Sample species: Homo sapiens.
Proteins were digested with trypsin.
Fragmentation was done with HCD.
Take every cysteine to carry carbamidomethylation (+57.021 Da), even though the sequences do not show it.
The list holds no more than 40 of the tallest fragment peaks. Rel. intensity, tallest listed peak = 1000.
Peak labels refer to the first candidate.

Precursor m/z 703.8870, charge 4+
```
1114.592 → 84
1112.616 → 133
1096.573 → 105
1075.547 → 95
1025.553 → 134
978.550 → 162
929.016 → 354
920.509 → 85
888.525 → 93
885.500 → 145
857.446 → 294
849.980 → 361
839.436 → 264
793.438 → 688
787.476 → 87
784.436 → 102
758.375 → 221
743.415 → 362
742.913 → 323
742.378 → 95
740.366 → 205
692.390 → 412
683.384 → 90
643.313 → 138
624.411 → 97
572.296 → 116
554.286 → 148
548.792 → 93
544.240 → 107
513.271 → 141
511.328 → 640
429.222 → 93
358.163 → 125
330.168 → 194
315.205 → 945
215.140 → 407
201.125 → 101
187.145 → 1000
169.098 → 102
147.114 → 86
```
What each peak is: 147.114 -> y1 | 315.205 -> y3 | 511.328 -> y5 | 624.411 -> y6 | 787.476 -> y7 | 888.525 -> y8 | 1112.616 -> y10 | 692.390 -> y13²⁺ | 742.913 -> y14²⁺ | 793.438 -> y15²⁺ | 849.980 -> y16²⁺ | 885.500 -> y17²⁺ | 929.016 -> y18²⁺ | 978.550 -> y19²⁺ | 215.140 -> b2 | 330.168 -> b3 | 572.296 -> b5 | 758.375 -> b6 | 857.446 -> b7 | 1114.592 -> b10 | 201.125 -> y2-NH3 | 683.384 -> y13-H2O²⁺ | 784.436 -> y15-H2O²⁺ | 920.509 -> y18-NH3²⁺ | 554.286 -> b5-H2O | 740.366 -> b6-H2O | 839.436 -> b7-H2O | 1096.573 -> b10-H2O | 187.145 -> a2 | 169.098 -> internal PA | 358.163 -> internal DLE | 544.240 -> internal DLEW | 743.415 -> y14²⁺ 13C
Sequence: TIDLEWVVSAITTGTISHTYIPVPAK
Confidence: 0.99
Next best: none
Calculated monoisotopic mass: 2811.5058 Da
Share of listed intensity explained: 92%
From protein: CMP-N-acetylneuraminate-beta-galactosamide-alpha-2,3-sialyltransferase 1 (ST3GAL1, Q11201)
Species: Homo sapiens
Precursor neutral mass: 2811.519 Da
Order taken from the database: T1-I2, L4-E5, G14-I16, S17-H18, P22-V23, P24-A25